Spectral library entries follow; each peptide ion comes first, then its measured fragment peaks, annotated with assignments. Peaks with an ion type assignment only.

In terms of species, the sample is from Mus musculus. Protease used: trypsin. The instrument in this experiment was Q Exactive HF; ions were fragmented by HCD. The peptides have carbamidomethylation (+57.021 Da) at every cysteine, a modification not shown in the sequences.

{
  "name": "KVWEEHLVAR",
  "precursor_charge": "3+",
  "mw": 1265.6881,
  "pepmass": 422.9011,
  "mzs": [158.092,159.091,175.118,229.128,246.156,286.155,298.187,316.127,345.223,353.703,396.151,458.307,511.756,520.270,595.366,724.408,853.448],
  "intensities": [25,84,95,16,36,24,37,21,100,14,14,99,67,28,58,59,82],
  "label": ["y1-NH3+","Imm-W","y1+","y2-NH3+","y2+","internal VW","y5++","internal WE","y3+","y6-H2O++","internal EEH","y4+","y8-NH3++","y8++","y5+","y6+","y7+"]
}
Est. probability: 99%

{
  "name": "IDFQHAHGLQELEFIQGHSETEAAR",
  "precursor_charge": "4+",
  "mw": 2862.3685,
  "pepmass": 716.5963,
  "mzs": [120.081,175.118,201.123,229.117,450.712,534.741,547.285,638.808,673.325,676.320,763.354,900.412,906.415,957.433,1068.468,1085.490,1198.578],
  "intensities": [100,59,34,35,21,16,18,28,21,21,60,26,16,82,24,50,15],
  "label": ["Imm-F","y1+","a2+","b2+","y8++","y10-NH3++","y5+","b11++","y12++","y6+","y7+","y8+","b8+","y9+","y10-NH3+","y10+","y11+"]
}
Est. probability: 99%